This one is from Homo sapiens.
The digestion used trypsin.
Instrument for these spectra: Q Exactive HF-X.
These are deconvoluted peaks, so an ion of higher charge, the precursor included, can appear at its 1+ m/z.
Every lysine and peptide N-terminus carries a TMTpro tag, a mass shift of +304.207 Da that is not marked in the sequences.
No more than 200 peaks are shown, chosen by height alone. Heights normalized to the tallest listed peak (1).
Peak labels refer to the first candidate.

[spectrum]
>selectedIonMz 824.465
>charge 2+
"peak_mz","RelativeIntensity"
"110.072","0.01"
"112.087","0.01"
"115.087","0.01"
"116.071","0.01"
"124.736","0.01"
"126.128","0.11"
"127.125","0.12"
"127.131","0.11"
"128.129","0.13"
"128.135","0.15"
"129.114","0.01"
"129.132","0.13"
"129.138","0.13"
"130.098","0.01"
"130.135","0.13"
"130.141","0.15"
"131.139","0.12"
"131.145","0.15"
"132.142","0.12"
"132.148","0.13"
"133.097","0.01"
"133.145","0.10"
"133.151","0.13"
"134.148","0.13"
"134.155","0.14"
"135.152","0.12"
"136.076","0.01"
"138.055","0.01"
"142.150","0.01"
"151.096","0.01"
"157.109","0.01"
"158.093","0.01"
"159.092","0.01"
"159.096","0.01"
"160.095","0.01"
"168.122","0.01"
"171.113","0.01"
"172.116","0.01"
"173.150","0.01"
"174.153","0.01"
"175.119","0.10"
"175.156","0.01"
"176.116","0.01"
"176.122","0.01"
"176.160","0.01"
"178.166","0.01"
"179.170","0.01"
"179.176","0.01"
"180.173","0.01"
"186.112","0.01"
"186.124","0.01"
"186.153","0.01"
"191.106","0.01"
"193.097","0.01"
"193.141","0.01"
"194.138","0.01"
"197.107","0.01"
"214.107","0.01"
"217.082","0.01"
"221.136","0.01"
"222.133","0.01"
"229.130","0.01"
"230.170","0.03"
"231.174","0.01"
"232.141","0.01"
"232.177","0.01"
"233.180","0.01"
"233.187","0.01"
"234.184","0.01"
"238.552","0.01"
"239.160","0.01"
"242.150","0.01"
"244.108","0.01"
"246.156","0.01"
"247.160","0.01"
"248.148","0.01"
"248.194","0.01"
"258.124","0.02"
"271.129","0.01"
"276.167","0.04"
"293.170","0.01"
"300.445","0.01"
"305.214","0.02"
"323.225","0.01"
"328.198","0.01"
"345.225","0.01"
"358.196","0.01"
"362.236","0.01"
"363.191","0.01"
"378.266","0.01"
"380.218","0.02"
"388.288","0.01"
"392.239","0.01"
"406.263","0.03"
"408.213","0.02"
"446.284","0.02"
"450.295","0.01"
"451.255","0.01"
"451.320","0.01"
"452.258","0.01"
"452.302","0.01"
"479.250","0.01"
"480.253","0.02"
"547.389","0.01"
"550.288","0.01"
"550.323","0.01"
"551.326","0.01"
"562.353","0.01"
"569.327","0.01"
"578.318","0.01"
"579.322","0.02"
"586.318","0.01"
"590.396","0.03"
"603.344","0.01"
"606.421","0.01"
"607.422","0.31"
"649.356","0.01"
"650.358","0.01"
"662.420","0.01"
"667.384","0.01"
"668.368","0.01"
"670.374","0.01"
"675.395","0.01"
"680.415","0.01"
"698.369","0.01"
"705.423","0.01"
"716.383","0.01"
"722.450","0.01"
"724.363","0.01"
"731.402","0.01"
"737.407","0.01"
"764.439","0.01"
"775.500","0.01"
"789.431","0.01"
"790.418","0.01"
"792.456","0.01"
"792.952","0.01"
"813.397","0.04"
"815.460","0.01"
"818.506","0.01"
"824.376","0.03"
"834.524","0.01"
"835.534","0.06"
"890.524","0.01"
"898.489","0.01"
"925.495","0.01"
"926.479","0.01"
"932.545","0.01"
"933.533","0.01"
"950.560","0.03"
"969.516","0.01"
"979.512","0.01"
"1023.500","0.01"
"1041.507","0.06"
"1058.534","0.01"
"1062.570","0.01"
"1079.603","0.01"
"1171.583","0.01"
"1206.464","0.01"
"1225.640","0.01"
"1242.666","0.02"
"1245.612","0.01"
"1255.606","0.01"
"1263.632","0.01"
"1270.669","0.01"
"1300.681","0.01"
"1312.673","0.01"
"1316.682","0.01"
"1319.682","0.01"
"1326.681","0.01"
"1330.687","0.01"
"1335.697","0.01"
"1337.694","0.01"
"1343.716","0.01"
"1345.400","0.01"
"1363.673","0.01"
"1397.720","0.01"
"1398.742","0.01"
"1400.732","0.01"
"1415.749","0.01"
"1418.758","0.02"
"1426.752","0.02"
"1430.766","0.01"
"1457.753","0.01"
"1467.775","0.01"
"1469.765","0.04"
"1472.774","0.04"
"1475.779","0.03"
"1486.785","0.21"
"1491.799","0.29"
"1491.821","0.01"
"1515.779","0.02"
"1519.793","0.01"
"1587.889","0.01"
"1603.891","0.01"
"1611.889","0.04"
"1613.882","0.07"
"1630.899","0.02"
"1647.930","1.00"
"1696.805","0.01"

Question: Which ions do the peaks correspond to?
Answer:
mz,ion
175.119,y1
607.422,y2
722.450,y3
835.534,y4
950.560,y5
1079.603,y6
1242.666,y7
406.263,b1
569.327,b2
698.369,b3
813.397,b4
926.479,b5
1041.507,b6
737.407,b7^2
157.109,y1-H2O
158.093,y1-NH3
590.396,y2-NH3
705.423,y3-NH3
818.506,y4-NH3
932.545,y5-H2O
933.533,y5-NH3
1062.570,y6-NH3
1225.640,y7-NH3
1023.500,b6-H2O
378.266,a1
670.374,a3
898.489,a5
815.460,precursor-H2O^2
1647.930,precursor
112.087,immonium R-NH3
129.114,immonium R
136.076,immonium Y
305.214,tag ion
126.128,reporter ion
127.125,reporter ion
127.131,reporter ion
128.129,reporter ion
128.135,reporter ion
129.132,reporter ion
129.138,reporter ion
130.135,reporter ion
130.141,reporter ion
131.139,reporter ion
131.145,reporter ion
132.142,reporter ion
132.148,reporter ion
133.145,reporter ion
133.151,reporter ion
134.148,reporter ion
134.155,reporter ion
135.152,reporter ion
159.096,y1-NH3 isotope
176.122,y1 isotope

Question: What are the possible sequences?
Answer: TYEDIDKR
P(correct): 99%